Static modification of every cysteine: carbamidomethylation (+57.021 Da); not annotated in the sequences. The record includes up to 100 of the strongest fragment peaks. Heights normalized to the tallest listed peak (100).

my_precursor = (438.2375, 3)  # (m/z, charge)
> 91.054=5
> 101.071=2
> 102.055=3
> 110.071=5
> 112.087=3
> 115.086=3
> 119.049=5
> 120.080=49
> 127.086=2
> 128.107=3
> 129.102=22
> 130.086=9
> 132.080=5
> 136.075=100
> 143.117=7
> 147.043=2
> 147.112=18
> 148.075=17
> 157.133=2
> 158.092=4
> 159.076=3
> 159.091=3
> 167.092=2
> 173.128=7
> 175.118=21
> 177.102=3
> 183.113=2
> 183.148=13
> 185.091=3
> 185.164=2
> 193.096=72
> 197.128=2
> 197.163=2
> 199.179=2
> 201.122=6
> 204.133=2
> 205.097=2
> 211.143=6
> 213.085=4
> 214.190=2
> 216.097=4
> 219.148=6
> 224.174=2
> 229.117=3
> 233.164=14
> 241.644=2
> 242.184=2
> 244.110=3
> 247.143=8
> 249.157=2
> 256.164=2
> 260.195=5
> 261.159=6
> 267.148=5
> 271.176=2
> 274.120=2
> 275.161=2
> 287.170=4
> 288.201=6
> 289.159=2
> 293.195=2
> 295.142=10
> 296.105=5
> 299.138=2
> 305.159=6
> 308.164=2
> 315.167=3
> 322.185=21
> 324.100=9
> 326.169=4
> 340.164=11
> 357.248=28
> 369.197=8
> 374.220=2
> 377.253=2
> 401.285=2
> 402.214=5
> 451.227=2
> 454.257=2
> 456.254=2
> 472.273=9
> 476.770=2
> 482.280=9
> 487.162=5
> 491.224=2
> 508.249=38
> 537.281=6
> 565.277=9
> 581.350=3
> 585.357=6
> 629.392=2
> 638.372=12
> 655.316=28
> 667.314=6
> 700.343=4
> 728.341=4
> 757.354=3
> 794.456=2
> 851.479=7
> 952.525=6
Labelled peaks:
147.112	y1 +K
260.195	y2 +I
357.248	y3 +P
472.273	y4 +D
585.357	y5 +I
242.184	b2 +KI
402.214	b3 +C
565.277	b4 +Y
728.341	b5 +Y
129.102	y1-H2O
130.086	y1-NH3
224.174	b2-H2O
193.096	b3-NH3^2
214.190	a2
374.220	a3
537.281	a4
700.343	a5
326.169	int. IDP
487.162	int. CYY
136.075	imm. Y
Assignment: KICYYIDPIK
Confidence: 99%
Modified residues: only the fixed ones; Chemical formula: C62H97N13O16S; Intensity explained: 39%; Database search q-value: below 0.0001; Organism: Phaeodactylum tricornutum; Precursor neutral mass: 1311.691 Da

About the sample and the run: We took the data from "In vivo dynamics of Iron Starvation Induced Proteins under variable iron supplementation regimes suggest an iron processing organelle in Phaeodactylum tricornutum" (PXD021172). Species: Phaeodactylum tricornutum. Cleaved with trypsin. Measured on Q Exactive Plus.